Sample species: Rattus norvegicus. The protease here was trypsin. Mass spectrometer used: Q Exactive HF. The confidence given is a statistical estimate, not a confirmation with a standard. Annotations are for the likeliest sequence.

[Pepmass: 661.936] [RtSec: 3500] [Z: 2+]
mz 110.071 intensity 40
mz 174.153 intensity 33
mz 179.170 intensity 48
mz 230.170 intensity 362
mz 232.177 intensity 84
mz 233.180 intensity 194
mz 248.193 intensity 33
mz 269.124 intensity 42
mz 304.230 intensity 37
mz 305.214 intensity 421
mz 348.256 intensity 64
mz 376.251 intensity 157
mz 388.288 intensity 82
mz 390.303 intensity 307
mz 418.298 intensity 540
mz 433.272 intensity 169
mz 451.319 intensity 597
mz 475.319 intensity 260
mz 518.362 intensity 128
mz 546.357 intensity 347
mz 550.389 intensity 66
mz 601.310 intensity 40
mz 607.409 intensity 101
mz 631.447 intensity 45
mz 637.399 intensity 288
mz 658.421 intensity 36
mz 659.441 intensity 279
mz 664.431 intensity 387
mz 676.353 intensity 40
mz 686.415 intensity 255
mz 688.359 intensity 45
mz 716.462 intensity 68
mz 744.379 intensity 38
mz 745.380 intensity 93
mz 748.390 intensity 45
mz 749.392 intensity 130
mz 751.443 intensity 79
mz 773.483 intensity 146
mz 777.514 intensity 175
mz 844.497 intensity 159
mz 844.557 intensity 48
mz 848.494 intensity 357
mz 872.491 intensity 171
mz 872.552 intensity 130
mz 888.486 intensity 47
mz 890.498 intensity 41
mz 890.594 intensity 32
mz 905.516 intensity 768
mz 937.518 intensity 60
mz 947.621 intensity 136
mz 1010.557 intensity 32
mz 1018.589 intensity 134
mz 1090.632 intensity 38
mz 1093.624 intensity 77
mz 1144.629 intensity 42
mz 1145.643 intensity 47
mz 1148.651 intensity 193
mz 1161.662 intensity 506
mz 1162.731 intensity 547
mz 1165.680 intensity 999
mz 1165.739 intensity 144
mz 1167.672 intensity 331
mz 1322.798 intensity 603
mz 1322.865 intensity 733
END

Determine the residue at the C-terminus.
Lysine (K)

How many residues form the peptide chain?
Number of residues: 8.

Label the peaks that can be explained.
y1 451.32, y2 550.39, y3 607.41, y4 664.43, y5 777.51, y6 890.59, y7 947.62, b1 376.25, b2 433.27, b3 546.36, b4 659.44, b5 716.46, b6 773.48, b7 872.55, a1 348.26, a3 518.36, a4 631.45, a7 844.56, parent 1322.87, whole tag 305.21

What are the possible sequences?
(tmtpro)-AGLIGGVK(tmtpro)
Certainty: almost certain
Alternative assignments: none in contention